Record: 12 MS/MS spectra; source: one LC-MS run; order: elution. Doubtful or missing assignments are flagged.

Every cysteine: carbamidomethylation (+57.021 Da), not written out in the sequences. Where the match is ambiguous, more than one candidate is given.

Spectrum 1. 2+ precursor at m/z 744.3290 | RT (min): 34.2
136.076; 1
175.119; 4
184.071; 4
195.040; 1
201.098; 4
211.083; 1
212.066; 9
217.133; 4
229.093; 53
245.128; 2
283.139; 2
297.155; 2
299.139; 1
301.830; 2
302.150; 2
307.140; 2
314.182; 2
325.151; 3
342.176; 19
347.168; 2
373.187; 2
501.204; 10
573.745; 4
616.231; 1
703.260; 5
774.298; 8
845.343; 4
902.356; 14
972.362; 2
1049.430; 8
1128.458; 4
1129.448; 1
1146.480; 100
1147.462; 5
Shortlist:
* NNIPFGAASDGD(-h2o)GDR, 80%
* NNIPFGAASDGDGD(-h2o)R, 5%
* another sequence or form, 15%
These differ only in where the modification sits.
Peak identities, assuming the first: y1 (175.12); a2 (201.10); b2-H2O (211.08); b2-NH3 (212.07); internal PF-CO (217.13); b2 (229.09); internal PF (245.13); internal PFG (302.15); a3 (314.18); b3-NH3 (325.15); b3 (342.18); y3 (347.17); internal PFGA (373.19); y5 (501.20); y12²⁺ (573.75); y6 (616.23); y7 (703.26); y8 (774.30); y9 (845.34); y10 (902.36); y11 (1049.43); y12-H2O (1128.46); y12-NH3 (1129.45); y12 (1146.48)

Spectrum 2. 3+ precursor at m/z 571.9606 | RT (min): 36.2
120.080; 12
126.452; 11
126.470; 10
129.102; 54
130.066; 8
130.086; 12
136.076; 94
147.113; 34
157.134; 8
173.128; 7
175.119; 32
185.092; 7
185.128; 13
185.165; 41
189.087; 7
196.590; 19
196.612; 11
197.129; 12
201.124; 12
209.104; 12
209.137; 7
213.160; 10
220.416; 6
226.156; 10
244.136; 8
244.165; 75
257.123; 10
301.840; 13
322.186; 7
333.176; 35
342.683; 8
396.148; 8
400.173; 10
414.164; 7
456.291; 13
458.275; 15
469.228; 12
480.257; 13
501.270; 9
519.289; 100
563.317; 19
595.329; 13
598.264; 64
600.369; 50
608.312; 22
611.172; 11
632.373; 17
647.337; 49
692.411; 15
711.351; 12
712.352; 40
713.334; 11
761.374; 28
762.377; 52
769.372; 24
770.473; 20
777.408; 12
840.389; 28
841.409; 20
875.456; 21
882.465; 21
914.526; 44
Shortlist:
* AHLM(ox)EIQINGGSIADK picked at isotope +1, 90%
* AHLM(ox)EIQIN(deam)GGSIADK, 5%
Deamidation and a 13C precursor both add about 1 Da.
Monoisotopic mass: 1711.8563 Da
Peak identities, assuming the first: y1-H2O (129.10); y1-NH3 (130.09); y1 (147.11); b2 (209.10); b3 (322.19); y3 (333.18); b4 (469.23); b5 (598.26); y7 (647.34); b6 (711.35); b6 13C (712.35); y8 (761.37); y8 13C (762.38)

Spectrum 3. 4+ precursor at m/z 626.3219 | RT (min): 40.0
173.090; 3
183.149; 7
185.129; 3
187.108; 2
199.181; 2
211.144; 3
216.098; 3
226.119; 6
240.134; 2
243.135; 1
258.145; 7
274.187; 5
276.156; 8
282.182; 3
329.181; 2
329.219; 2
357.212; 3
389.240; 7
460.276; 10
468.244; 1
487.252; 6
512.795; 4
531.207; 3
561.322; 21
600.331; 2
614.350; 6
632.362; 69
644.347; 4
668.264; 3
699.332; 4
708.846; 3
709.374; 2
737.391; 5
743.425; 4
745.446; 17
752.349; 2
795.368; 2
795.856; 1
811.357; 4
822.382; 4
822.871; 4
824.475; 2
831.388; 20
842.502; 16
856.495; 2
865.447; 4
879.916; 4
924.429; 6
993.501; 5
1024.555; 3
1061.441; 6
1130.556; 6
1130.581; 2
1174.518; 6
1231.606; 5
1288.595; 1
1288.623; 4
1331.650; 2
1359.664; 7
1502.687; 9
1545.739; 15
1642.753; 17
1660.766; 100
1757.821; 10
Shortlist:
* ASSQLLHQQHTGAGEDPLATALEK, 99%
Monoisotopic mass: 2501.2510 Da
Peak identities: internal PL-CO (183.15); internal LA (185.13); internal PL (211.14); internal SQ (216.10); internal LE (243.14); y2-H2O (258.15); y2 (276.16); internal PLA (282.18); internal SQL (329.18); internal LATA (357.21); y3 (389.24); y4 (460.28); b5 (487.25); y5 (561.32); b6 (600.33); y6-H2O (614.35); y6 (632.36); b14²⁺ (708.85); b7 (737.39); y7 (745.45); b16-NH3²⁺ (822.38); y8-H2O (824.48); y8 (842.50); b8 (865.45); b9 (993.50); b10 (1130.58); b11 (1231.61); b12 (1288.62); b13 (1359.66); b15 (1545.74); b16-H2O (1642.75); b16 (1660.77); b17 (1757.82)

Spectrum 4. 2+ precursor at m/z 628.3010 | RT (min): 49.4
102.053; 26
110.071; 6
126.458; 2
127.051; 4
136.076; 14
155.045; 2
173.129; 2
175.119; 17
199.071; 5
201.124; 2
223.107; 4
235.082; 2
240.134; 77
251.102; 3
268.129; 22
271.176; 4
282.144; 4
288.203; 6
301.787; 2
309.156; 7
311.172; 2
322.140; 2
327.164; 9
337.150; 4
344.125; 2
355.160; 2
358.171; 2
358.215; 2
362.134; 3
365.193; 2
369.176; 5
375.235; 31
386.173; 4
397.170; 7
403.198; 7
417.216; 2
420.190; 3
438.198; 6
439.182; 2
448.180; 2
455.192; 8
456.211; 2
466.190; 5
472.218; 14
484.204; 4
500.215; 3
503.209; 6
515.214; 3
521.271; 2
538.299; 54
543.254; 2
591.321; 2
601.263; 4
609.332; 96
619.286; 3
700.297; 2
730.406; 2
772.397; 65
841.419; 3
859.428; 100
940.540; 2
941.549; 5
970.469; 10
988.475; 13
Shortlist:
* N(-nh3)GLESYAYSLR, 70%
* another sequence or form, 30%
Peak identities: a2 (127.05); immonium Y (136.08); b2 (155.05); internal SL-CO (173.13); y1 (175.12); internal SL (201.12); a3 (240.13); b3-NH3 (251.10); b3 (268.13); y2-NH3 (271.18); y2 (288.20); internal SYA (322.14); a4 (369.18); y3 (375.24); b4 (397.17); a5 (456.21); b5-H2O (466.19); b5 (484.20); y4-NH3 (521.27); y4 (538.30); y5-H2O (591.32); y5 (609.33); b7-H2O (700.30); y6 (772.40); y7-H2O (841.42); y7 (859.43); y8-H2O (970.47); y8 (988.48)

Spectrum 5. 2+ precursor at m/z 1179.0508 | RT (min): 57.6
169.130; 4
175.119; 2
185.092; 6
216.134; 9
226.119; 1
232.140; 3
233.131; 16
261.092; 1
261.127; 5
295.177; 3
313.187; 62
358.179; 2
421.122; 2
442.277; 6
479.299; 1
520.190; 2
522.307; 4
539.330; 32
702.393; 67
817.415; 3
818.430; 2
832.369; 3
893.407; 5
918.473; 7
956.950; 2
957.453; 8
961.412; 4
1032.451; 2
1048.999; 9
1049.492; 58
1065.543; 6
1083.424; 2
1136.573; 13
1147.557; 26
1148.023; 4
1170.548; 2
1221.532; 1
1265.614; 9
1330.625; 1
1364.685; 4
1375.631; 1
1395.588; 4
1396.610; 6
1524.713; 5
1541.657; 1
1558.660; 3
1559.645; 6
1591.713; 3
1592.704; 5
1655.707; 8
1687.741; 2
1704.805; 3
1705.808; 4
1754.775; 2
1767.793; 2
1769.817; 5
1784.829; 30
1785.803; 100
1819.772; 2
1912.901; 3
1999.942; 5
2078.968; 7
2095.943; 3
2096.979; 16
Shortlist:
* M(ox)IPSKPM(diox)CVEAFTDYPPLGR, 90%
Monoisotopic mass: 2356.0902 Da
Peak identities: y1 (175.12); internal PS (185.09); internal SK (216.13); y2 (232.14); a2 (233.13); internal PM(diox) (261.09); b2 (261.13); internal PSK-H2O (295.18); internal PSK (313.19); b3 (358.18); internal PM(diox)C (421.12); y4 (442.28); internal PM(diox)CV (520.19); y5-NH3 (522.31); y5 (539.33); y6 (702.39); y7 (817.42); y8 (918.47); y16²⁺ (956.95); y18²⁺ (1049.00); y9 (1065.54); y10 (1136.57); prec-NH3²⁺ (1170.55); b10 (1221.53); y11 (1265.61); y12 (1364.69); b12-CH4SO (1375.63); y13 (1524.71); b14-CH4SO (1591.71); b14 (1655.71); y14 (1687.74); b15-CH4SO (1754.78); y16 (1912.90); y17 (1999.94); y18-H2O (2078.97); y18 (2096.98)

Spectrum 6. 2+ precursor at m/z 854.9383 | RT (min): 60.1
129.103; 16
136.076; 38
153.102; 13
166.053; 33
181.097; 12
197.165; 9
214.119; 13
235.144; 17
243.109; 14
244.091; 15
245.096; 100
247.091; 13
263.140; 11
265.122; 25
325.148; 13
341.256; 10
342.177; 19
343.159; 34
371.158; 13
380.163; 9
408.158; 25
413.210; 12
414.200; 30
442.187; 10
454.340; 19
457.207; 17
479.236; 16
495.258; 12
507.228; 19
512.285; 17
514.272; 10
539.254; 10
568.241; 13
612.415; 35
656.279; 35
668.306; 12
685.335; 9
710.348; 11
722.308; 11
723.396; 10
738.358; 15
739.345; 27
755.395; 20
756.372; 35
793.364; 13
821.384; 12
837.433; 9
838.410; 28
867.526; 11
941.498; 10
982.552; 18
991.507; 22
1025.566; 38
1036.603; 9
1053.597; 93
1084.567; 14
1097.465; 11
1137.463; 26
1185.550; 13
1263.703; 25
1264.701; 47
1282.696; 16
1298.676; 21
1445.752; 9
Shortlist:
* KVIISAPSADAPMYVM(ox), 75%
* another sequence or form, 25%
Peak identities: immonium Y (136.08); y1 (166.05); y2 (265.12); b3 (341.26); internal SAPS (343.16); internal PSAD (371.16); b4 (454.34); b6 (612.42); y5 (656.28); b9 (867.53); b10 (982.55); b11 (1053.60); y10 (1097.47)

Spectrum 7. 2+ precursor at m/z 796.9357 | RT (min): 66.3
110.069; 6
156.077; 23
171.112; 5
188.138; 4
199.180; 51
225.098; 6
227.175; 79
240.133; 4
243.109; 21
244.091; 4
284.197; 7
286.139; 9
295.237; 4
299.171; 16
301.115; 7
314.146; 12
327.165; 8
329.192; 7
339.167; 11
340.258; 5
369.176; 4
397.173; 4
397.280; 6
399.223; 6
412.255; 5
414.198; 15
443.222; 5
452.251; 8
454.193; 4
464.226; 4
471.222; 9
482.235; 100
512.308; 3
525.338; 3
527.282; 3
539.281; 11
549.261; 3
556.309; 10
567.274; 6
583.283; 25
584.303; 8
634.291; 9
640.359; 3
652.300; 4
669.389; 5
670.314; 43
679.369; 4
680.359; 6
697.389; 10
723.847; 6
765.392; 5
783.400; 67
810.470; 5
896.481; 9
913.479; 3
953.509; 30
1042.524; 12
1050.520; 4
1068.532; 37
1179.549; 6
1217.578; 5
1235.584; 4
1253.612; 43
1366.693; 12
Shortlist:
* LLIGQDGILSTPAASH, 99%
Monoisotopic mass: 1591.8570 Da
Peak identities: immonium H (110.07); y1 (156.08); internal IG (171.11); a2 (199.18); y2-H2O (225.10); b2 (227.18); internal PAA (240.13); y2 (243.11); internal QD (244.09); internal LIG (284.20); internal DGI (286.14); internal IGQ (299.17); internal GQD (301.12); y3 (314.15); internal PAAS (327.17); b3 (340.26); b4 (397.28); internal DGIL (399.22); internal LIGQ (412.26); internal IGQD (414.20); y5-H2O (464.23); y5 (482.24); b5 (525.34); y6 (583.28); y7-H2O (652.30); a7 (669.39); y7 (670.31); b7-NH3 (680.36); b7 (697.39); y8-H2O (765.39); y8 (783.40); b8 (810.47); y9 (896.48); y10 (953.51); y11-H2O (1050.52); y11 (1068.53); y13 (1253.61); y14 (1366.69)

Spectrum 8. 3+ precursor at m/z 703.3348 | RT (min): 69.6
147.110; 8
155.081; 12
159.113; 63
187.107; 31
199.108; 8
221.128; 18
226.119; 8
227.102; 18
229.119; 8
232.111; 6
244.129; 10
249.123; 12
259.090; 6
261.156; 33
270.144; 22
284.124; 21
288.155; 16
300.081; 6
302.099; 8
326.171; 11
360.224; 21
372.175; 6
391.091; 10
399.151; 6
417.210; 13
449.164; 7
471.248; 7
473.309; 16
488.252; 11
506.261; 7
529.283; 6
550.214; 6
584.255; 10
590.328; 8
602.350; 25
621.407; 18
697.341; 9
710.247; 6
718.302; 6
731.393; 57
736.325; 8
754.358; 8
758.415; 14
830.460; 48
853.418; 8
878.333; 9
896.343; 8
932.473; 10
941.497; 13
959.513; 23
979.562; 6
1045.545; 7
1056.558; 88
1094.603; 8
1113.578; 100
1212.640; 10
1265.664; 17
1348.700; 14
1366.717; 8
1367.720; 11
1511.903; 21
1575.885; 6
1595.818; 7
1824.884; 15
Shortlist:
* SVTFAN(deam)DCVGPEVEEIVNK, 95%
Monoisotopic mass: 2106.9780 Da
Peak identities: internal GP (155.08); a2 (159.11); b2 (187.11); internal PE-CO (199.11); internal TF-CO (221.13); internal PE (227.10); internal EV (229.12); y2-NH3 (244.13); internal TF (249.12); internal EE (259.09); y2 (261.16); b3-H2O (270.14); internal GPE (284.12); b3 (288.16); internal AN(deam)D (302.10); internal PEV (326.17); y3 (360.22); internal EEI (372.18); internal N(deam)DC (391.09); b4-H2O (417.21); internal FAN(deam)D (449.16); y8-H2O²⁺ (471.25); y4 (473.31); b5-H2O (488.25); b5 (506.26); internal PEVEE (584.26); y5 (602.35); internal PEVEEI (697.34); b7-H2O (718.30); y6 (731.39); y7 (830.46); b8-H2O (878.33); b8 (896.34); y8-H2O (941.50); y8 (959.51); y9 (1056.56); y10 (1113.58); y11 (1212.64)

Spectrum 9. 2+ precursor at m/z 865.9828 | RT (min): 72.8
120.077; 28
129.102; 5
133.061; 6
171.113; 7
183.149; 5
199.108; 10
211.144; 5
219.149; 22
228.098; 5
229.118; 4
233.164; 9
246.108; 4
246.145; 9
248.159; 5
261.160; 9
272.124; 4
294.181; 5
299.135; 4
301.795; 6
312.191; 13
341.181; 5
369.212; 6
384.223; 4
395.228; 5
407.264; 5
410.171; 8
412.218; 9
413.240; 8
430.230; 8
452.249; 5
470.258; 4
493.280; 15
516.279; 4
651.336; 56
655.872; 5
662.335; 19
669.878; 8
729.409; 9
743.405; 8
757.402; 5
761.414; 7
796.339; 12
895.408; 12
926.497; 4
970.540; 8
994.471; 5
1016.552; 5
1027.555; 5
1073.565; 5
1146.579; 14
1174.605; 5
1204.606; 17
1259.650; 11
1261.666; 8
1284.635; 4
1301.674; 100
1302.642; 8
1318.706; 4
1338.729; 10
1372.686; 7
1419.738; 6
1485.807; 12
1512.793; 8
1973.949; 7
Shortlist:
* TPITGPFKQPTGLFIN, 90%
Monoisotopic mass: 1729.9403 Da
Peak identities: y1 (133.06); a2 (171.11); internal PI-CO (183.15); b2 (199.11); internal PI (211.14); y2-NH3 (229.12); internal LF-CO (233.16); y2 (246.15); internal LF (261.16); b3-H2O (294.18); b3 (312.19); internal PITG (369.21); b4-H2O (395.23); b4 (413.24); b5-H2O (452.25); b5 (470.26); internal PTGLF (516.28); y12-NH3²⁺ (651.34); b13²⁺ (669.88); b14²⁺ (743.41); y7 (761.41); b9 (970.54); y12-NH3 (1301.67); y12 (1318.71); b13 (1338.73); y13 (1419.74); b14 (1485.81)

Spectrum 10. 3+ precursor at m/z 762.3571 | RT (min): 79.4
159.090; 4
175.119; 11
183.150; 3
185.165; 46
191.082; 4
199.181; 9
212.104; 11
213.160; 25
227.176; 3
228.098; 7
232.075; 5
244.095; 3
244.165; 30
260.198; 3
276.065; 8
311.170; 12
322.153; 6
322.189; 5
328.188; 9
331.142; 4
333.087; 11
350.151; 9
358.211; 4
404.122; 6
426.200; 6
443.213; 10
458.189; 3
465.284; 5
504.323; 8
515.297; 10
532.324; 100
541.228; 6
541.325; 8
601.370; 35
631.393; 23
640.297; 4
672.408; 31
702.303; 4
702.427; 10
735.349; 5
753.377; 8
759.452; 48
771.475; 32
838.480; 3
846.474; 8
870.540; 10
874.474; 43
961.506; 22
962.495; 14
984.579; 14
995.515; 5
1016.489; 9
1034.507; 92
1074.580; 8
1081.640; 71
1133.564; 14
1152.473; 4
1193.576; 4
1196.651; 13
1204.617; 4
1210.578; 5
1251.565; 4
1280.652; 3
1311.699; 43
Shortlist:
* YWQN(deam)GISACAVCDGAVPIFR, 90%
Monoisotopic mass: 2284.0405 Da
Peak identities: immonium W (159.09); y1 (175.12); internal AC (232.08); internal QN(deam) (244.10); internal CD (276.07); a2 (322.15); y2 (322.19); internal CAV (331.14); internal CDG (333.09); b2 (350.15); internal PIF (358.21); internal CDGA (404.12); y4-NH3 (515.30); y4 (532.32); y5 (631.39); y6 (702.43); y7 (759.45); y8 (874.47); y9-H2O (1016.49); y9 (1034.51); y10 (1133.56); b10 (1152.47); y11 (1204.62); b11 (1251.57)

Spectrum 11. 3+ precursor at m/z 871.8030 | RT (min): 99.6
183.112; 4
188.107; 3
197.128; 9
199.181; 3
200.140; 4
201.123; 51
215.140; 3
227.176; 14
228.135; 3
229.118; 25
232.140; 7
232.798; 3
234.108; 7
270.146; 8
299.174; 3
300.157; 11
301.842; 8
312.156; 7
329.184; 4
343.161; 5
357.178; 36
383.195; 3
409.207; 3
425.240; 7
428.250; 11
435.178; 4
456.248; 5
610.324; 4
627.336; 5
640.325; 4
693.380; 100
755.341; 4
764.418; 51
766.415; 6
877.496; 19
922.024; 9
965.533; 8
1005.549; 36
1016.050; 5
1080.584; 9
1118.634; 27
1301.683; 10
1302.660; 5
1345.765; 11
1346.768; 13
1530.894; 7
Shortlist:
* N(deam)IAGVETSPVDALNLLQLAPGGHLGR, 90%
Monoisotopic mass: 2612.3922 Da
Peak identities: internal PV (197.13); internal LL-CO (199.18); internal LN-CO (200.14); a2 (201.12); internal LL (227.18); internal LN (228.14); b2 (229.12); y2 (232.14); internal ALN (299.17); b3 (300.16); internal PVD (312.16); a4 (329.18); b4 (357.18); internal PVDA (383.20); a5 (428.25); b5 (456.25); internal PVDALN (610.32); y7 (693.38); y8 (764.42); y9 (877.50); y10 (1005.55); y11 (1118.63); y13 (1345.77); y13 13C (1346.77)

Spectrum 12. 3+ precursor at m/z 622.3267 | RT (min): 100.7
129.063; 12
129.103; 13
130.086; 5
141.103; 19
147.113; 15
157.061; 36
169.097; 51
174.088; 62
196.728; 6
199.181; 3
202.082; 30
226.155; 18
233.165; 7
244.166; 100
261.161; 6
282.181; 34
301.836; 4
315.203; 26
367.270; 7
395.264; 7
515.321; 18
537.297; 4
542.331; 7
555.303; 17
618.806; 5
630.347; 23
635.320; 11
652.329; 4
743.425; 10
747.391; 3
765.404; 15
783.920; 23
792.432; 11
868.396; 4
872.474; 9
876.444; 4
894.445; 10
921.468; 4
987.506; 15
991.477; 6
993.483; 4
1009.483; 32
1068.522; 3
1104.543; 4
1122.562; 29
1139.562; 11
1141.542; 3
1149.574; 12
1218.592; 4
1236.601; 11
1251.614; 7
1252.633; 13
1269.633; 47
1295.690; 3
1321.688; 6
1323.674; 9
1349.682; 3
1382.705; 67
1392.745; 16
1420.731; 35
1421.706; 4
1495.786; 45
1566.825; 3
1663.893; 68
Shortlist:
* NSPAIIFIDEIDSIAPK with a sodium ion in place of a proton (+21.982 Da); the site is not settled, 90%
Peak identities: y1-H2O (129.10); y1-NH3 (130.09); internal PA-CO (141.10); y1 (147.11); internal PA (169.10); a2 (174.09); b2 (202.08); y2-H2O (226.16); internal IF-CO (233.17); y2 (244.17); internal IF (261.16); internal PAI (282.18); y3 (315.20); internal PAII (395.26); y5 (515.32); internal PAIIF (542.33); y15³⁺ (555.30); y6 (630.35); y11²⁺ (635.32); y7 (743.43); y14²⁺ (783.92); y8 (872.47); y9-H2O (991.48); y9 (1009.48); b10-H2O (1104.54); b10 (1122.56); b11-NH3 (1218.59); y11-H2O (1251.61); y11 (1269.63); y12 (1382.71); y13 (1495.79); y14 (1566.83); y15 (1663.89)

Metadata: The origin of the sample is Sordaria macrospora. The sample: strain: R19027 (wild type); genotype: wild type; genome: PRJNA391581; material: mycelium; time: 7 days; medium: BMM liquid medium; method: trypsin digestion, pH 8. Enzyme used for proteolysis: trypsin.